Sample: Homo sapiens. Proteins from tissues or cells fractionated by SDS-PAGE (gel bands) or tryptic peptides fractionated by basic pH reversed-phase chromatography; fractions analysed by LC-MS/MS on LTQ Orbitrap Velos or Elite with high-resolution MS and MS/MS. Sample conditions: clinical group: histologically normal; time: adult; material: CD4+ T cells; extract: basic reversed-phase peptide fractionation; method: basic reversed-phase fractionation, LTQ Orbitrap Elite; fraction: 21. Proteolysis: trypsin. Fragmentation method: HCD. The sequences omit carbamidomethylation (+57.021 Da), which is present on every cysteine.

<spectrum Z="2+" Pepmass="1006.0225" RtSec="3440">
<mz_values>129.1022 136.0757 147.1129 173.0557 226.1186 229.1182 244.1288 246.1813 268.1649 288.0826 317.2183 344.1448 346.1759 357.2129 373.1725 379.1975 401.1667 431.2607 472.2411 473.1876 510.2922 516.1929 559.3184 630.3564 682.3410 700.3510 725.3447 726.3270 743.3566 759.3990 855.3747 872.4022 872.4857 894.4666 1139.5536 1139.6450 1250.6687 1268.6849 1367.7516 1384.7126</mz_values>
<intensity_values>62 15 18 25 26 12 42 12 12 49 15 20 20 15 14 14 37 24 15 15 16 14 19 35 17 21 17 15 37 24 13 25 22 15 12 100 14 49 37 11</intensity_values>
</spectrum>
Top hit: [Carbamyl]-EDLDKVEPAVIEAQNAVK, probability 99%
Molecular formula: C86H143N23O32 | Monoisotopic mass: 2010.0269 Da | Share of listed intensity explained: 86% | Bonds covered: 15 of 17 | Source protein: Cytoplasmic dynein 1 heavy chain 1 (DYNC1H1, Q14204) | Residues: 3280-3297 | Protein's organism: Homo sapiens | Order taken from the database: P8-V10
Interpreted peaks:
- 1139.6450: y11
- 129.1022: y1-H2O
- 288.0826: b2
- 1268.6849: y12
- 244.1288: internal-DK
- 1367.7516: y13
- 401.1667: b3
- 743.3566: b6
- 630.3564: y6
- 173.0557: b1
- 872.4022: b7
- 759.3990: y7
- 431.2607: y4
- 872.4857: y8
- 344.1448: internal-DLD
- 559.3184: y5
- 147.1129: y1
- 725.3447: b6-H2O
- 682.3410: b12-H2O(2+)
- 510.2922: internal-PAVIE
- 357.2129: internal-LDK
- 317.2183: y3
- 726.3270: b6-NH3
- 472.2411: internal-DLDK
- 373.1725: a3
- 1250.6687: y12-H2O
- 516.1929: b4
- 855.3747: b7-NH3
- 1139.5536: b10
- 229.1182: internal-DL
- 268.1649: internal-PAV
- 246.1813: y2